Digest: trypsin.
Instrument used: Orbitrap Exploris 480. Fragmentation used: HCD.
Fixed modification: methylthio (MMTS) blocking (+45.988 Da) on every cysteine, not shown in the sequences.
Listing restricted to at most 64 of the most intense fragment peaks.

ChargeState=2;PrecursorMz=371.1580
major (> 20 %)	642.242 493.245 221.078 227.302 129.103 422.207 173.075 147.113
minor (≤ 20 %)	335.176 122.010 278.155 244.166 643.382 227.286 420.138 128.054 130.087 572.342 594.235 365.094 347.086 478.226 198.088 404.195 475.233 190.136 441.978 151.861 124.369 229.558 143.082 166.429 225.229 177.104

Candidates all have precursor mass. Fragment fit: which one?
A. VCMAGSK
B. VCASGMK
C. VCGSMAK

Option B. A count of matched b and y ions gives 3 for A, 6 for B and 3 for C.

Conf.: 99%
Fragment ions: y6 at 642.24, y5 at 493.25, a2 at 221.08, y1-H2O at 129.10, y4 at 422.21, y1 at 147.11, y3 at 335.18, y2 at 278.16, y1-NH3 at 130.09, CASG internal at 365.09, y4-H2O at 404.20, y5-H2O at 475.23